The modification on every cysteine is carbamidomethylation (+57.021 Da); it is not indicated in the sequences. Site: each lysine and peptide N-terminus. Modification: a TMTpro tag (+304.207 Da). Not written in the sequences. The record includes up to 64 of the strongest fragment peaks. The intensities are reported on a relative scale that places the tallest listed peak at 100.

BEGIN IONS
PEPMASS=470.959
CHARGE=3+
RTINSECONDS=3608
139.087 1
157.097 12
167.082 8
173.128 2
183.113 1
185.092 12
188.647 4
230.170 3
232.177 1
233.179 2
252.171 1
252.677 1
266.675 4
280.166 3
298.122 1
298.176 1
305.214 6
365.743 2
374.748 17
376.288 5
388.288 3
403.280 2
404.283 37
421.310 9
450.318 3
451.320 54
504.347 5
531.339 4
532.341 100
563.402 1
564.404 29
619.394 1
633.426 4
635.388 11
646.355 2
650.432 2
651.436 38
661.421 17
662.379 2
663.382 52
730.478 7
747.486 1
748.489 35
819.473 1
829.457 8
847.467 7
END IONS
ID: VQMPSLK, probability 99%
Mods: only the fixed ones; Formula: C51[13C]14H113N11[15N]4O16S; Cleavages seen: 6 of 6; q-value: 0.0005; Protein match: AHNAK nucleoprotein 2 (Ahnak2, A0A7N9VR94); Neutral mass: 1409.855 Da; Order not shown by the fragments: none
Peak assignments: 451.320 y1, 564.404 y2, 651.436 y3, 748.489 y4, 374.748 y4^2+, 404.283 b1, 532.341 b2, 663.382 b3, 847.467 b5, 633.426 y3-H2O, 730.478 y4-H2O, 365.743 y4-H2O^2+, 646.355 b3-NH3, 829.457 b5-H2O, 376.288 a1, 504.347 a2, 635.388 a3, 819.473 a5, 157.097 int(PS-CO), 167.082 int(PS-H2O), 185.092 int(PS), 280.166 int(PSL-H2O), 298.176 int(PSL), 305.214 tag ion

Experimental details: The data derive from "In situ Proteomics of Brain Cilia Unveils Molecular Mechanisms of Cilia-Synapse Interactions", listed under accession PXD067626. Source species: Mus musculus. Recorded for this sample: extract: streptavidin-enriched biotinylated proteins; fraction: fraction 10. Proteolysis was carried out with trypsin. The fragments were produced by HCD.